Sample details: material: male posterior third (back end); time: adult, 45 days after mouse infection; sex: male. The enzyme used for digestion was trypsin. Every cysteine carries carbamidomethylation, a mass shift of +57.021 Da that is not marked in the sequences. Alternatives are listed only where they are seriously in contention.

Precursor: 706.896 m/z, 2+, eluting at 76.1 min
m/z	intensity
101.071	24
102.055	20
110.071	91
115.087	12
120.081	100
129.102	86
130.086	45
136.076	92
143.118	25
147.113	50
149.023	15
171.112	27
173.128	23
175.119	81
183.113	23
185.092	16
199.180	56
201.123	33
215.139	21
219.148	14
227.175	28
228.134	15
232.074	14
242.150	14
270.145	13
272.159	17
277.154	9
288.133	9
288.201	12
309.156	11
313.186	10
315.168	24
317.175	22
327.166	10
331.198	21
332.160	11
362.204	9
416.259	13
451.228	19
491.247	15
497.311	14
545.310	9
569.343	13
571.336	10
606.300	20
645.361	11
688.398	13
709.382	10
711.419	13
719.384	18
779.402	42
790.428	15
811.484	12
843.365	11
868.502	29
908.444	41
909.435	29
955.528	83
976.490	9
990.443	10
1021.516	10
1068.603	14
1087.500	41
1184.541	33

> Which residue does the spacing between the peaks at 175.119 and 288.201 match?
Observed 113.082, residue mass 113.084, matched to leucine or isoleucine (L/I).

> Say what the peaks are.
y9 (955.528) | y1 (175.119) | y8 (868.502) | b2 (171.112) | a2 (143.118) | imm Q (101.071) | y10 (1068.603) | y5-NH3 (569.343) | y2 (288.201) | y7 (811.484) | b4-H2O (327.166)

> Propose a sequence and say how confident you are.
VASSISGPQANLLR
Certainty: 0.99

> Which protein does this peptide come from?
Putative polypyrimidine tract binding protein (G4VRP8), residues 321 to 334.